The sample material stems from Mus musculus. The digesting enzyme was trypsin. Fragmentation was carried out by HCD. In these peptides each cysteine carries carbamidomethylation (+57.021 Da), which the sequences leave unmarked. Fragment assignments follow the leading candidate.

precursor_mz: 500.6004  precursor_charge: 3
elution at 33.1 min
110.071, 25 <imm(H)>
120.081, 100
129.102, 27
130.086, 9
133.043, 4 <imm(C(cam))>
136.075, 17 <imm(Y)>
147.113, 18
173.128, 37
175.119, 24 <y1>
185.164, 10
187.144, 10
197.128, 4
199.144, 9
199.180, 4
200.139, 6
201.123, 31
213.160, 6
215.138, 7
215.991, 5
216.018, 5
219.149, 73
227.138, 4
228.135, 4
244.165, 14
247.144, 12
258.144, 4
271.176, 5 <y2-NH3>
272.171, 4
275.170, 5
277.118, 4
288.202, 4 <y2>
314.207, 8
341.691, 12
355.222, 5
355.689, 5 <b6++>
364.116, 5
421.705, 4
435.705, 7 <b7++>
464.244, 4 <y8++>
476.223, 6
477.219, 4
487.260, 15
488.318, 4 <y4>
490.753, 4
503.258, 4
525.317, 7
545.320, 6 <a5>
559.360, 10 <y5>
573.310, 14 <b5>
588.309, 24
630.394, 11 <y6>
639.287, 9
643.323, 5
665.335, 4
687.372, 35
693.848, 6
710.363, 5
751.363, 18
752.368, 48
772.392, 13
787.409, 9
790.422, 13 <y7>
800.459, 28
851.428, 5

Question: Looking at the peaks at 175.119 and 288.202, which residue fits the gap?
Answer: The step is 113.083; leucine or isoleucine (L/I) has residue mass 113.084 and matches it.

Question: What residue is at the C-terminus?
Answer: Arginine, i.e. R.

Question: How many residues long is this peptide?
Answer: Its length is 13 residues.

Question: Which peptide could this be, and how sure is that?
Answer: {"YRGPVHCAASILR": 0.99}

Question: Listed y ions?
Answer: y1, y2, y4, y5, y6, y7 and y8.

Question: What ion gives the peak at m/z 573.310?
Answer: m/z 573.310 is b5: the first 5 residues (YRGPV), charge 1+.

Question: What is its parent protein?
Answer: Solute carrier family 25 member 45 (Slc25a45, Q8CFJ7), residues 144 to 156.

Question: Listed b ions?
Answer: b5, b6 and b7.